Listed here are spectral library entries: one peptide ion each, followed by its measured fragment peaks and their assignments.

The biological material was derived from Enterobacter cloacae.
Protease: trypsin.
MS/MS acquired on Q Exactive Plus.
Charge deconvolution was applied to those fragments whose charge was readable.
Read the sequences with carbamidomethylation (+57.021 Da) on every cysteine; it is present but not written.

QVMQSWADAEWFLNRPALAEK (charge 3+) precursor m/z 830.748
182.129	185	?
183.113	374	?
198.087	73	int. QS-H2O
200.140	595	a2
210.124	192	b2-H2O
211.108	69	b2-NH3
216.099	70	int. QS
228.135	393	b2
230.115	53	?
258.147	81	y2-H2O
260.107	244	int. MQ
274.121	69	int. SW
276.156	97	y2
341.166	60	b3-H2O
342.149	235	b3-NH3
347.139	81	int. MQS
347.194	130	y3
359.176	169	b3
439.224	82	?
469.224	72	b4-H2O
470.210	56	b4-NH3
496.282	53	?
539.227	66	?
557.241	117	b5-NH3
628.370	222	y6
643.325	63	?
704.359	61	?
737.393	125	y12(2+)
748.368	65	?
784.481	79	?
805.389	276	?
898.515	237	y8
903.457	233	?
928.397	67	b8-H2O
993.998	80	y17-NH3(2+)
994.526	53	?
1006.983	51	b17-H2O(2+)
1011.599	350	y9
1063.516	205	b18-H2O(2+)
1128.474	61	b10-H2O
1133.549	91	?
1158.668	554	y10
1198.645	72	?
1205.614	150	?
1327.705	66	?
1344.746	689	y11
1455.755	64	?
1473.787	228	y12
1544.827	614	y13
1659.849	360	y14
1659.861	107	?
1730.889	747	y15
1730.907	109	?
1771.897	58	?
1916.970	622	y16
2004.003	999	y17
2114.059	100	y18-H2O
2115.043	452	y18-NH3
2132.063	235	y18
2197.081	104	b19-H2O
2246.093	106	y19-NH3
2263.102	610	y19
2326.136	78	?
2472.219	872	?
Match confidence: 99%